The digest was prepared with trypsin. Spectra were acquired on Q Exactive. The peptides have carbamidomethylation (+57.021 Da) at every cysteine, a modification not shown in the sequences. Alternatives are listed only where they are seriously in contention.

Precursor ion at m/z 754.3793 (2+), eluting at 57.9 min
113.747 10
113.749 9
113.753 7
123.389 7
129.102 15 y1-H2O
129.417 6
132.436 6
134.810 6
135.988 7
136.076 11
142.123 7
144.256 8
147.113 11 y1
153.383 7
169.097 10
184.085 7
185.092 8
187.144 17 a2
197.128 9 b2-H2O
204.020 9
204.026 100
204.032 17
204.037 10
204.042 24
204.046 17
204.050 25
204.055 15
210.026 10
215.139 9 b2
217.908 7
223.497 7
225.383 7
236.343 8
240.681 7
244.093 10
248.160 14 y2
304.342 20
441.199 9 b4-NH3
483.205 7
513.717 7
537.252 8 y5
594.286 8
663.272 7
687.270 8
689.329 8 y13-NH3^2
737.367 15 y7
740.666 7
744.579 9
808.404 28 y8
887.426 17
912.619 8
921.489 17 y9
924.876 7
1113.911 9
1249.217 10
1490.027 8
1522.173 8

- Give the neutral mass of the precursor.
  Subtract 1.00728 from the m/z and multiply the result by 2: 1506.744 Da.

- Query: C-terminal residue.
  K, lysine.

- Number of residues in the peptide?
  14 amino acid residues.

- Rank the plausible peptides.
  LTDQELASLSSDTK
Conf.: very high, 99%